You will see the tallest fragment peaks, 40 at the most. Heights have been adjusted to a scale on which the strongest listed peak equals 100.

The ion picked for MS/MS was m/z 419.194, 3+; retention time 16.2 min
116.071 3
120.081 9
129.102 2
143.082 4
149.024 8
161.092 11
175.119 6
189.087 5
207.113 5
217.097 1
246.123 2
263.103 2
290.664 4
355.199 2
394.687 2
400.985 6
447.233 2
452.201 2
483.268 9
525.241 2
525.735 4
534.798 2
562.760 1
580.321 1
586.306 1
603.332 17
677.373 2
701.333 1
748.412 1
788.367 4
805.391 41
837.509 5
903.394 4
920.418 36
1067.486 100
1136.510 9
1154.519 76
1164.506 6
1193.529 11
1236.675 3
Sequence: TSFDSDRGSQR
Probability: 99%
Modified residues: none; Bonds covered: 7 of 10
Fragment matches: 175.119 y(1), 447.233 y(4), 603.332 y(5), 805.391 y(7), 920.418 y(8), 1067.486 y(9), 1154.519 y(10), 189.087 b(2), 586.306 y(5)-NH3, 701.333 y(6)-NH3, 788.367 y(7)-NH3, 394.687 y(7)-NH3(2+), 903.394 y(8)-NH3, 452.201 y(8)-NH3(2+), 525.241 y(9)-H2O(2+), 525.735 y(9)-NH3(2+), 1136.510 y(10)-H2O, 161.092 a(2), 263.103 int(FD), 120.081 imm F

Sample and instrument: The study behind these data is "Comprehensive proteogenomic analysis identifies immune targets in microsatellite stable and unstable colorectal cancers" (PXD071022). The sample comes from Homo sapiens. The peptides were measured without protease digestion. MS instrument: Orbitrap Ascend.